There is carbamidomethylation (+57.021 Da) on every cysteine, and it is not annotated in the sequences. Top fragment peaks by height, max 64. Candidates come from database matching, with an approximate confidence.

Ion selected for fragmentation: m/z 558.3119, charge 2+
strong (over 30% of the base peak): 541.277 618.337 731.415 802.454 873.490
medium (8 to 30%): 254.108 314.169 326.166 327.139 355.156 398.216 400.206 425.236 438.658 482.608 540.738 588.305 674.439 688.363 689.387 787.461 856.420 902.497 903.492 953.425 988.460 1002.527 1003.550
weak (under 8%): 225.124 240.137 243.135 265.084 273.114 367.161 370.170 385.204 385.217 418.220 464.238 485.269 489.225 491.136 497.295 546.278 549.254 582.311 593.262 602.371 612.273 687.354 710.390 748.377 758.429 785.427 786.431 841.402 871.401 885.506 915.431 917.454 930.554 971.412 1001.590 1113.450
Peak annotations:
- y3, 418.220
- y5, 618.337
- y6, 731.415
- y7, 802.454
- y8, 873.490
- y9, 1002.527
- b2, 243.135
- b3, 314.169
- b4, 385.204
- y3-H2O, 400.206
- y7-NH3, 785.427
- b2-H2O, 225.124
Peptide call: LEAAILSGWR [high]
Modified residues: none
Formula: C51H82N14O14
Error: -3.8 ppm
Share of listed intensity explained: 39%
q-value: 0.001
Organism: Mus musculus
Neutral mass: 1114.609 Da
Order taken from the database: L6-S7, G8-R10

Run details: The biological material was derived from Mus musculus. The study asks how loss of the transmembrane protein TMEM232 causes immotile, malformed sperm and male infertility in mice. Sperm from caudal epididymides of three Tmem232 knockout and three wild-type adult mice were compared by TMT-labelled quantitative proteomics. The sample: material: sperm from caudal epididymis; time: 8 weeks old; multiplexed genotypes: Tmem232 knockout and wild type. Enzyme used for proteolysis: trypsin. Recorded on timsTOF Pro. Charge deconvolution was applied to those fragments whose charge was readable.